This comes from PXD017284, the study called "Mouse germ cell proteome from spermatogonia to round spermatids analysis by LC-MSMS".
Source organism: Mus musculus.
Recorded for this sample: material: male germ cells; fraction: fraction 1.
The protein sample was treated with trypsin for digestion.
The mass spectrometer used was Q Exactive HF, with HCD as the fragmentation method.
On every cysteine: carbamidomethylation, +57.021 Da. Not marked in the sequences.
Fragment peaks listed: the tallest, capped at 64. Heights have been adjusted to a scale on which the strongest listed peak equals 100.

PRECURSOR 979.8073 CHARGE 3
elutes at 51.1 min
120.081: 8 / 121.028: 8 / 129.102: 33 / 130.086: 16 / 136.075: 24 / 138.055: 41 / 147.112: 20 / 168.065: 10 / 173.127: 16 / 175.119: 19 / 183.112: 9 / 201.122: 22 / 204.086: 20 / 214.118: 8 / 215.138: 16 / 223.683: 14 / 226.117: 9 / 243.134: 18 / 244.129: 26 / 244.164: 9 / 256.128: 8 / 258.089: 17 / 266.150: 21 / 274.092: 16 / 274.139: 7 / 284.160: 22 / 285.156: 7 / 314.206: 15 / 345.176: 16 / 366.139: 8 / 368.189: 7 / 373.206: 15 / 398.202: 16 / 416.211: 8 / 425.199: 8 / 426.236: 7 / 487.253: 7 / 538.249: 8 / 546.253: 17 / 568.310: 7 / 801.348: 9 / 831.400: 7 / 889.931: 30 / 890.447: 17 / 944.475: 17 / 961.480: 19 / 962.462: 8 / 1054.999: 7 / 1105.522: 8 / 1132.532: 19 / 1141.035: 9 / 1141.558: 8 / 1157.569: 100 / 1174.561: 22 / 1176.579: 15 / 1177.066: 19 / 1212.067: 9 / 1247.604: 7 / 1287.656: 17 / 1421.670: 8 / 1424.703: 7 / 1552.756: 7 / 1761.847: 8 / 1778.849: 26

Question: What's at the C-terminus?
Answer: N, asparagine.

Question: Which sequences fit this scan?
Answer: VTTAAAAAATSQDPEQHLTELREPASGTN
Confidence: 99%
Not ruled out: -

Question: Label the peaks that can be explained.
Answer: 546.253 y_6; 831.400 y_8 +RE; 944.475 y_9 +L; 1174.561 y_11 +TE; 1287.656 y_12 +L; 1424.703 y_13 +H; 1552.756 y_14 +Q; 1778.849 y_16 +PE; 889.931 y_16²⁺; 1054.999 y_19²⁺ +SQD; 1105.522 y_20²⁺ +T; 1141.035 y_21²⁺ +A; 1176.579 y_22²⁺ +A; 1212.067 y_23²⁺ +A; 1247.604 y_24²⁺ +A; 201.122 b_2 +VT; 373.206 b_4 +TA; 1761.847 y_16-NH3; 1132.532 y_21-NH3²⁺; 183.112 b_2-H2O; 284.160 b_3-H2O; 426.236 b_5-H2O; 568.310 b_7-H2O; 1141.558 b_13-H2O; 173.127 a_2; 214.118 int(AAA); 226.117 int(TAA-H2O); 244.129 int(TAA); 256.128 int(PAS); 274.139 int(TTA); 285.156 int(AAAA); 345.176 int(TTAA)

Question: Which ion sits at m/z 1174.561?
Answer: The peak at m/z 1174.561 is assigned to y_11, which represents the last 11 residues (TELREPASGTN), charge 1+.

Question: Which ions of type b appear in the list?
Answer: b2 and b4.

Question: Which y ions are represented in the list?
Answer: y6, y8, y9, y11, y12, y13, y14, y16, y19, y20, y21, y22, y23 and y24.

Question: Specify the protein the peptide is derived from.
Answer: COP9 signalosome complex subunit 7a (Cops7a, Q9CZ04), residues 222 to 250.